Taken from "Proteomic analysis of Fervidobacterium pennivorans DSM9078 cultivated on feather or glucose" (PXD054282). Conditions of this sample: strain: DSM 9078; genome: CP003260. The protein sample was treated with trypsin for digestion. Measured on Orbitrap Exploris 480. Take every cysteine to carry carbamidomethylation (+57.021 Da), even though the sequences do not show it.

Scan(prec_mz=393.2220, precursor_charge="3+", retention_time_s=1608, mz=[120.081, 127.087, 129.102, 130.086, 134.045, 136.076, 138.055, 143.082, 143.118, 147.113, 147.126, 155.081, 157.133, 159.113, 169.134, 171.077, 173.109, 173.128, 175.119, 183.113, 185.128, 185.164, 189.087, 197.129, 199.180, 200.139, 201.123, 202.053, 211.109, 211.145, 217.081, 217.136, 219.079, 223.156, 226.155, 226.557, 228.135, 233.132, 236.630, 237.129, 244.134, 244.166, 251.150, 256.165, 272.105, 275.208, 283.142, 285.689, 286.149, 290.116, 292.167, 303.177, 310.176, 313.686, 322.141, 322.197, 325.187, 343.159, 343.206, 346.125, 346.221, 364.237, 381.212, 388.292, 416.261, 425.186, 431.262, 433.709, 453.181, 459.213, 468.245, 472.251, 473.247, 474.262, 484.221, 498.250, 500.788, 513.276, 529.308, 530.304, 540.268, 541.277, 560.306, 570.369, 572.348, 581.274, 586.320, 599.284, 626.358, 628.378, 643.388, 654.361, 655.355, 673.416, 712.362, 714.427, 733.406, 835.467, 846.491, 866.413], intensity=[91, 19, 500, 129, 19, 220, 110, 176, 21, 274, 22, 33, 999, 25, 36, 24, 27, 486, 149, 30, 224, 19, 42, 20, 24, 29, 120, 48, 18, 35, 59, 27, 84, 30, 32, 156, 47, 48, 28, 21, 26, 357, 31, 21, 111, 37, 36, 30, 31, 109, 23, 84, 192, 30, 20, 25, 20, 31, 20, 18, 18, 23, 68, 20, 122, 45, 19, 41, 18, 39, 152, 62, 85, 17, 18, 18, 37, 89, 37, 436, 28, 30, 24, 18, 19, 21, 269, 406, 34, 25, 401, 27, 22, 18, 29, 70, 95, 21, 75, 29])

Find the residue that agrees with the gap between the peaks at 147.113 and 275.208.
The residue matching the gap of 128.095 is lysine (K), residue mass 128.095.

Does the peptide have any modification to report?
Yes, list oxidation on M3.

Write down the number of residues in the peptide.
10 residues long.

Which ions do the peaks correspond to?
y1 (147.113) | y2 (275.208) | y3 (388.292) | y6 (733.406) | y7 (846.491) | b2 (185.128) | y1-H2O (129.102) | y1-NH3 (130.086) | a2 (157.133) | int(SEE) (346.125)

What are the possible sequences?
1) IAM[Oxidation]ISEEIKK - high
Probable co-eluting peptide: AALNLQR, charge 2, m/z 393.23; its peaks: b2 (143.082) | y1 (175.119) | b3 (256.165) | y2 (303.177) | y3 (416.261) | y4 (530.304) | y5 (643.388) | y6 (714.427)